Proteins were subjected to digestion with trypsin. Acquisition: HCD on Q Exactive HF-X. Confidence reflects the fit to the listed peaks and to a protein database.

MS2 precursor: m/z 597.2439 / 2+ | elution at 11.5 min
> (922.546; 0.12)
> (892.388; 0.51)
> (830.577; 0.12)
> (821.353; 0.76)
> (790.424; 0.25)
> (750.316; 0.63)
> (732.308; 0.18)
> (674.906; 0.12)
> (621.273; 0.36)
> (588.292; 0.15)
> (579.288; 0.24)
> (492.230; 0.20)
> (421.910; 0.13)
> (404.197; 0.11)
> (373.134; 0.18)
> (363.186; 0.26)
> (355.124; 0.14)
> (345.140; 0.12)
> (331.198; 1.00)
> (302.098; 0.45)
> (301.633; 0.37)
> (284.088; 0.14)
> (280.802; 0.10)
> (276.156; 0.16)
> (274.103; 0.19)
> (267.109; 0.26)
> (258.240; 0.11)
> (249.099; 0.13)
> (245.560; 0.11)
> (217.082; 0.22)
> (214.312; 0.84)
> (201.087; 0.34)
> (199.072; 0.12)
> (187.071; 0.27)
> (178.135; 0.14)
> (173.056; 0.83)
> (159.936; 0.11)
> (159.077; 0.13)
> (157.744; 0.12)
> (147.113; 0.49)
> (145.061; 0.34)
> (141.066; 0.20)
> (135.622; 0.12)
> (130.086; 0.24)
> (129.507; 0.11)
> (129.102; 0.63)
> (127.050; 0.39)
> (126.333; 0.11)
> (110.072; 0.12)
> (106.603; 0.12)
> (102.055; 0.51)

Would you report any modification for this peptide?
Negative.

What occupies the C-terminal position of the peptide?
Lysine, written K.

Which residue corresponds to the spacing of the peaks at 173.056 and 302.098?
Subtraction gives 129.042, which matches the residue mass of glutamate (E) (129.043).

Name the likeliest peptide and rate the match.
#1 GDEAAEEESEK - confident

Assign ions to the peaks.
102.055: imm(E) | 129.102: y1-H2O | 130.086: y1-NH3 | 145.061: a2 | 147.113: y1 | 173.056: b2 | 199.072: int(ES-H2O) | 201.087: int(EA) | 217.082: int(ES) | 274.103: a3 | 276.156: y2 | 284.088: b3-H2O | 302.098: b3 | 345.140: a4 | 355.124: b4-H2O | 363.186: y3 | 373.134: b4 | 492.230: y4 | 621.273: y5 | 732.308: y6-H2O | 750.316: y6 | 821.353: y7 | 892.388: y8

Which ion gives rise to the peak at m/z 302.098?
m/z 302.098 = b3; the first 3 residues (GDE), charge 1+.

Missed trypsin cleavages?
Zero missed sites.

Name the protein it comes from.
Neurofilament light polypeptide (nefl, P35616), residues 529 to 539 (not unique: other genes encoding it, 2).